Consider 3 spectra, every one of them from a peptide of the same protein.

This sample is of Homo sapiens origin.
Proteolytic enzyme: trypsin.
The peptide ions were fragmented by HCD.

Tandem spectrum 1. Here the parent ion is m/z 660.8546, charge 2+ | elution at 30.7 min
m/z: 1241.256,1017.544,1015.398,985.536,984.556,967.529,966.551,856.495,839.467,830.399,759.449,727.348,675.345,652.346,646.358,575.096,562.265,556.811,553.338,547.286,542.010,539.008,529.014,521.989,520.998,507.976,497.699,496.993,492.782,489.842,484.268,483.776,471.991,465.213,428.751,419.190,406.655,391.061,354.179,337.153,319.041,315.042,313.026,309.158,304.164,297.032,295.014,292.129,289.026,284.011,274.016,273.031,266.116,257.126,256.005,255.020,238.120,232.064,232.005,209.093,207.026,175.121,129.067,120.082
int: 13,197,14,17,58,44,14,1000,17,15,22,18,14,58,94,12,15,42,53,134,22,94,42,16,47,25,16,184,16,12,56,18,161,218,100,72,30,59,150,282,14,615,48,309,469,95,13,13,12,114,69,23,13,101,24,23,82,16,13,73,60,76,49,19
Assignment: (pyro)-QPGAQPLVKDER (0.99)
Fragment annotation: 856.495 y7; 304.164 y2; 309.158 a4; 337.153 b4; 465.213 b5; 1017.544 b10; 354.179 int PGAQ; 547.286 y4; 257.126 int GAQ; 428.751 y7^2+; 646.358 y5; 238.120 a3; 175.121 y1; 209.093 b2; 419.190 y3; 652.346 prec-NH3^2+; 984.556 y8; 484.268 y8-NH3^2+; 553.338 int PLVKD; 129.067 int GA; 967.529 y8-NH3; 556.811 y10^2+; 759.449 y6; 483.776 y8-H2O^2+; 839.467 y7-NH3; 492.782 y8^2+; 562.265 b6; 675.345 b7; 966.551 y8-H2O; 266.116 b3

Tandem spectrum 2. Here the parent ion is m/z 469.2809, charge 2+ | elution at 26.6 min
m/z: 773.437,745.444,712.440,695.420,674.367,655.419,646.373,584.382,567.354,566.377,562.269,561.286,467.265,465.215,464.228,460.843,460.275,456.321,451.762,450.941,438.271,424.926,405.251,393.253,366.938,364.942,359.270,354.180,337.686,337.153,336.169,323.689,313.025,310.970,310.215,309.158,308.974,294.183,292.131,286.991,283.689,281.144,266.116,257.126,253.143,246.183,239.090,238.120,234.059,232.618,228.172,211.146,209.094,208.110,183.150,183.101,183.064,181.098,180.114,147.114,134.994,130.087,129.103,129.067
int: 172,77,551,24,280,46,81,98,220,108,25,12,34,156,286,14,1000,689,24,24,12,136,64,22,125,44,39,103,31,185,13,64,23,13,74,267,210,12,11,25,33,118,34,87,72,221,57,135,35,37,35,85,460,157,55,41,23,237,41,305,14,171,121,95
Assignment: QPGAQPLVK (0.99)
Fragment annotation: 460.275 prec-H2O^2+; 456.321 y4; 712.440 y7; 209.094 b2-NH3; 147.114 y1; 464.228 b5-H2O; 674.367 b7-H2O; 246.183 y2; 567.354 y5-NH3; 337.153 b4-NH3; 773.437 b8-H2O; 130.087 y1-NH3; 208.110 b2-H2O; 465.215 b5-NH3; 129.103 y1-H2O; 354.180 b4; 584.382 y5; 129.067 int GA; 257.126 int GAQ; 211.146 int PL; 310.215 int PLV; 405.251 y8^2+; 183.150 int PL-CO; 655.419 y6; 359.270 y3; 228.172 y2-H2O; 266.116 b3-NH3; 562.269 b6-NH3; 695.420 y7-NH3; 336.169 b4-H2O; 561.286 b6-H2O; 438.271 int QPLV

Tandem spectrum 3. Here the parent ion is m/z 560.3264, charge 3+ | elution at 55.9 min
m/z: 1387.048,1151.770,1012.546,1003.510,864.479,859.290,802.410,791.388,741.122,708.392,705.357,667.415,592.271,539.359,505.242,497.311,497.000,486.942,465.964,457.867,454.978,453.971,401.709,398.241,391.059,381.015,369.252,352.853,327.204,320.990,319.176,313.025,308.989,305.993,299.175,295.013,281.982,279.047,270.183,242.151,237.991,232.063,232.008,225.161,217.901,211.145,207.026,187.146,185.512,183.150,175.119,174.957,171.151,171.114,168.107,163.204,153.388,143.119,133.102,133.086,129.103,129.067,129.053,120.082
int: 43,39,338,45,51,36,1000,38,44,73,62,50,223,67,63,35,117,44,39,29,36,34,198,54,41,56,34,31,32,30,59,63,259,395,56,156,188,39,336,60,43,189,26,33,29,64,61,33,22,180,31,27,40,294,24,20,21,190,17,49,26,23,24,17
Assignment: GLVVGLQPLPLSGEGSR (0.99)
Fragment annotation: 802.410 y8; 1012.546 y10; 270.183 b3; 171.114 b2; 592.271 y6; 401.709 y8^2+; 143.119 a2; 183.150 int PL-CO; 539.359 b6; 211.145 int PL; 505.242 y5; 705.357 y7; 242.151 int LQ; 319.176 y3; 299.175 int GLQ; 398.241 int VGLQ; 667.415 b7; 369.252 b4; 175.119 y1

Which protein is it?
Zinc finger and BTB domain-containing protein 42 (ZBTB42, B2RXF5).

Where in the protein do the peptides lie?
QPGAQPLVK (216-224), QPGAQPLVKDER (216-227), GLVVGLQPLPLSGEGSR (256-272).

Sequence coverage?
The covered part amounts to 29 of 422 residues (7%).